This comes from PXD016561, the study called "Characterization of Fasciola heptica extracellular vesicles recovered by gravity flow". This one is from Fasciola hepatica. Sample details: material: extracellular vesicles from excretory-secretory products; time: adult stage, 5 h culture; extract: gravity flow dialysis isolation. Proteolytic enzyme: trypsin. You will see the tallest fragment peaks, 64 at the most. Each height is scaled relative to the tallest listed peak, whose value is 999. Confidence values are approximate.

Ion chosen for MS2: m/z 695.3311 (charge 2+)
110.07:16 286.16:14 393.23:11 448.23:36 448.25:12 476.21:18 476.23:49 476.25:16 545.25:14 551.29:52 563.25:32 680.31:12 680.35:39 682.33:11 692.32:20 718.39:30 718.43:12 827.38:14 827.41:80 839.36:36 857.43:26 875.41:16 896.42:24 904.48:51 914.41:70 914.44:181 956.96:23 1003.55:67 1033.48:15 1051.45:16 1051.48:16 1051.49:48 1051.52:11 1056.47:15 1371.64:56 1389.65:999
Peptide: (pyro)-QNIHSFEGTFAR
Probability correct: 0.99
Could also be: none
Mods: cyclisation to pyroglutamate on the N-terminus
Elemental formula: C62H88N18O19
Calculated mass: 1388.6473 Da
Mass error: +0.2 ppm
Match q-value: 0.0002
Protein match: Phospholipid-transporting ATPase (D915_003458, A0A4E0RFL8)
Position in protein: 241-252
Measured neutral mass: 1388.648 Da
Residues the ladder does not order: Q1-I3, G8-T9, F10-R12
Annotation:
mz,ion
110.07,imm(H)
393.23,y3
476.23,b4
545.25,b5-H2O
551.29,y5
563.25,b5
680.35,y6
692.32,b6-H2O
827.41,y7
839.36,b7
896.42,y8-H2O
914.44,y8
1033.48,y9-H2O
1051.49,y9
1389.65,precursor